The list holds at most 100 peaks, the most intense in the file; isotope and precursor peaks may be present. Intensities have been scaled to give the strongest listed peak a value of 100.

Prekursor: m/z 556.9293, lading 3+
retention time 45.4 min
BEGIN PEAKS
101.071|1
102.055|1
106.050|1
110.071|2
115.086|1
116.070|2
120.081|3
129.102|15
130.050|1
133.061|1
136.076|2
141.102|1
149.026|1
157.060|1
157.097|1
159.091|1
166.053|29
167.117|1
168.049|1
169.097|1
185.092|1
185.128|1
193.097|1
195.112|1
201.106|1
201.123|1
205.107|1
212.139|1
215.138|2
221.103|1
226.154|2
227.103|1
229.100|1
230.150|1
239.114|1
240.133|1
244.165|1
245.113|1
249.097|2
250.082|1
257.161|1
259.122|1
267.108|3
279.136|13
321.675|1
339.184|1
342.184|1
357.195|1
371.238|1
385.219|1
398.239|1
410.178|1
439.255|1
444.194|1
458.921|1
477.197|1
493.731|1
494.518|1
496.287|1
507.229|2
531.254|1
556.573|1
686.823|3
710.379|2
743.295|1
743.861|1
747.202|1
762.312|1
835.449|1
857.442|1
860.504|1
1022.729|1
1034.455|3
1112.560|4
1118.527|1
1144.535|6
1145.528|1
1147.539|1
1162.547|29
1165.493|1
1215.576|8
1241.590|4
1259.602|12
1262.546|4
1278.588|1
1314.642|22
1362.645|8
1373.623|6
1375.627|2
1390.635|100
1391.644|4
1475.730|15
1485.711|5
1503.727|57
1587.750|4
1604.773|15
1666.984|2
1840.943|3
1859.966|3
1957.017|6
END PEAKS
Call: KPMSQMRMATPMLM(ox), 90%
Formula: C68H121N19O19S5; Monoisotopic mass: 1667.7690 Da
Assigned peaks: 101.071 [immonium Q]; 102.055 [y1-CH4SO]; 166.053 [y1]; 201.106 [int PM-CO]; 215.138 [y2-CH4SO]; 226.154 [b2]; 229.100 [int PM]; 279.136 [y2]; 339.184 [b3-H2O]; 342.184 [int PML]; 357.195 [b3]; 410.178 [y3]; 507.229 [y4]; 531.254 [b9(2+)]; 686.823 [b12-H2O(2+)]; 1144.535 [b10-H2O]; 1145.528 [b10-H2O isotope]; 1162.547 [b10]; 1241.590 [b11-H2O]; 1259.602 [b11]; 1362.645 [a12]; 1373.623 [b12-NH3]; 1390.635 [b12]; 1391.644 [b12 isotope]; 1475.730 [a13]; 1485.711 [b13-H2O]; 1503.727 [b13]

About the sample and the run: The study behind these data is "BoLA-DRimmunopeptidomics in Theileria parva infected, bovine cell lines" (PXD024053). Origin (species): Bos taurus. Cell lysis, BoLA-I depletion then BoLA-DR immunoaffinity capture (ILA-21), acid elution, RP-HPLC fractionation with odd/even pooling; nanoLC-MS/MS on PepMap C18, HCD top20 on Orbitrap Fusion Lumos or Q Exactive HF-X. These are peptides measured without any protease digest.